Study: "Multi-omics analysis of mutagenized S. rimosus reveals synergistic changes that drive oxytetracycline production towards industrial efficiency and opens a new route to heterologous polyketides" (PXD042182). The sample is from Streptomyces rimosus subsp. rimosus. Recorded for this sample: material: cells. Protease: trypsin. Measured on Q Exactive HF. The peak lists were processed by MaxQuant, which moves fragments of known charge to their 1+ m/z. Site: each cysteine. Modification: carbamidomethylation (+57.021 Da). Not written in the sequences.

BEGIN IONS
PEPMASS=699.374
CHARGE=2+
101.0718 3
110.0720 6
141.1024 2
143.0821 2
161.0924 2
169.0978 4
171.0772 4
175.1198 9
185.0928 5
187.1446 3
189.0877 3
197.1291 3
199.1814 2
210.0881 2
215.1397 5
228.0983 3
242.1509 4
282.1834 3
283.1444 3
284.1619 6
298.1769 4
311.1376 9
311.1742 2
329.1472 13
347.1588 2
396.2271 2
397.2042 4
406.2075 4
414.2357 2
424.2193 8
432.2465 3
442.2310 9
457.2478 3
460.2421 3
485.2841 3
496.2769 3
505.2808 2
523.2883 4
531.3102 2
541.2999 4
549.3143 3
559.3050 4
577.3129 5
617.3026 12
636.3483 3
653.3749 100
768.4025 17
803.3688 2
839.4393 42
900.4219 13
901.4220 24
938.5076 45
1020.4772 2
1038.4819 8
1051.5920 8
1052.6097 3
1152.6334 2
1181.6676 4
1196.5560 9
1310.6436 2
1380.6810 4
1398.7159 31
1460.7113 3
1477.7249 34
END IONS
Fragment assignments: {"y_1": 175.1198, "y_5": 485.2841, "y_7": 653.3749, "y_8": 768.4025, "y_9": 839.4393, "y_10": 938.5076, "y_11": 1051.5920, "y_12": 1152.6334, "b_4": 347.1588, "b_5": 460.2421, "b_6": 559.3050, "y_7-NH3": 636.3483, "b_3-H2O": 228.0983, "b_4-H2O": 329.1472, "b_5-H2O": 442.2310, "b_6-H2O": 541.2999, "a_5": 432.2465, "PA-CO internal": 141.1024, "ST-CO internal": 161.0924, "PA internal": 169.0978, "ST-H2O internal": 171.0772, "TL-CO internal": 187.1446, "ST internal": 189.0877, "PV internal": 197.1291, "TL internal": 215.1397, "GGPV internal": 311.1742}
Match: GSTTLVADPAGGPVR
Est. probability: 0.99
Elemental formula: C59H100N18O21
Bond coverage: 8 of 14
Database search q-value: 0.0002
Taxon: Streptomyces rimosus